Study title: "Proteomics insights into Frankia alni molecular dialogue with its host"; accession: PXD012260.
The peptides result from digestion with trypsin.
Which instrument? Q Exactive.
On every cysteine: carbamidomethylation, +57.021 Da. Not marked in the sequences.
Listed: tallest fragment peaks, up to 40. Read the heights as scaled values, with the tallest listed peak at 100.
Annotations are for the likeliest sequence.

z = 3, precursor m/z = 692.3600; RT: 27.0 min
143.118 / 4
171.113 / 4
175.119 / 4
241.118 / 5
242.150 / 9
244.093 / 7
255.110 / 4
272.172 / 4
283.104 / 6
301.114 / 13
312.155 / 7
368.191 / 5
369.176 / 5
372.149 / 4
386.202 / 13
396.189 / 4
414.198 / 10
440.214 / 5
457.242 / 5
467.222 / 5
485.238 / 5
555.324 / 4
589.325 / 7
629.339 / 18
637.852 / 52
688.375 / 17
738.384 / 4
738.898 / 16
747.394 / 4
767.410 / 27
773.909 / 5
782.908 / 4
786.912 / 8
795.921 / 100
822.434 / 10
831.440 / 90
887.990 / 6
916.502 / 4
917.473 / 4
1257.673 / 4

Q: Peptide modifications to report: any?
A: No, none.

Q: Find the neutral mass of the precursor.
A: First m/z − 1.00728, then × 3: 2074.058 Da.

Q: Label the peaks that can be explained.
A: 143.118 -> GL-CO internal; 171.113 -> GL internal; 242.150 -> AGL internal; 244.093 -> b3; 272.172 -> y2; 283.104 -> b4-H2O; 301.114 -> b4; 386.202 -> a5; 396.189 -> b5-H2O; 414.198 -> b5; 457.242 -> a6; 467.222 -> b6-H2O; 485.238 -> b6; 555.324 -> y5; 589.325 -> y12++; 629.339 -> y13-NH3++; 637.852 -> y13++; 688.375 -> y14++; 738.898 -> y15++; 767.410 -> y16++; 786.912 -> y17-H2O++; 795.921 -> y17++; 822.434 -> y18-H2O++; 831.440 -> y18++; 1257.673 -> y13-NH3

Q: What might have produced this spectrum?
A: GDAGLAGGTTPPAGPGSRPVSRP [near certain]

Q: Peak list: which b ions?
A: b3, b4, b5 and b6.